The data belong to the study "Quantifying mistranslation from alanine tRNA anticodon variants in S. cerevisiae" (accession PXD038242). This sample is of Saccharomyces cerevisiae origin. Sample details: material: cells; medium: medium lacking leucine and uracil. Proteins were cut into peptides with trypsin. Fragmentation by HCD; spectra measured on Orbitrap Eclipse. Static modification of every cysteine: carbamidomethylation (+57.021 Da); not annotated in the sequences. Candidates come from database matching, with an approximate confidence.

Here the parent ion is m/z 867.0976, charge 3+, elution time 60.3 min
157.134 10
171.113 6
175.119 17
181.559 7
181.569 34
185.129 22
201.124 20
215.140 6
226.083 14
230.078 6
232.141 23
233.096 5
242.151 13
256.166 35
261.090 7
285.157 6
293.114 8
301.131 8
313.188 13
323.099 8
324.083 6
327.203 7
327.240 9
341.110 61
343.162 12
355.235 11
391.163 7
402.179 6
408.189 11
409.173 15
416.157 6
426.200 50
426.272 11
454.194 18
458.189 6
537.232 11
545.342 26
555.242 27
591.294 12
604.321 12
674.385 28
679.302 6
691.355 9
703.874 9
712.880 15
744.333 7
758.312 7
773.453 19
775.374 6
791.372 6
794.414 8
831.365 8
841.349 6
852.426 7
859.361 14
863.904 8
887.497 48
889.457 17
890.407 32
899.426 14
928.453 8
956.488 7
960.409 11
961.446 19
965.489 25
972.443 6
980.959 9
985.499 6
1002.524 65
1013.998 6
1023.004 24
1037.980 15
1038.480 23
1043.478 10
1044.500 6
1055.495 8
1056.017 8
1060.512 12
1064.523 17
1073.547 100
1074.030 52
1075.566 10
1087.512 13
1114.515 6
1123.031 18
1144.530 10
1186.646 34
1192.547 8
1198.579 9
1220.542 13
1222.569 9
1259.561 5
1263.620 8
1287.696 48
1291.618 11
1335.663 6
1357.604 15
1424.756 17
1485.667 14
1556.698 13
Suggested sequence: LAAVAVNYAK(+42.01)AGAHCVAPSDMIDGR
Certainty: very high, 99%
PTMs: acetylation on K10; Monoisotopic mass: 2598.2683 Da; Matched intensity: 27%; Cleavages seen: 18 of 24; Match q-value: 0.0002; Source protein: Delta-aminolevulinic acid dehydratase (HEM2, P05373); Organism: Saccharomyces cerevisiae; Measured neutral mass: 2598.271 Da; Residues whose order the peaks leave open: L1-A2, G12-A13, P18-D20, M21-D23
Assigned peaks:
  157.134 a2
  175.119 y1
  185.129 b2
  232.141 y2
  242.151 internal AAV
  256.166 b3
  285.157 internal AVN
  313.188 internal AK(+42.01)A
  327.240 a4
  355.235 b4
  426.272 b5
  591.294 y5
  679.302 y12++
  863.904 y16++
  890.407 y8
  899.426 y17++
  961.446 y9
  972.443 y18-NH3++
  980.959 y18++
  1037.980 y19++
  1038.480 y19++ iso1
  1043.478 y10-NH3
  1060.512 y10
  1087.512 y20++
  1114.515 y21-NH3++
  1123.031 y21++
  1220.542 y11
  1357.604 y12
  1485.667 y14
  1556.698 y15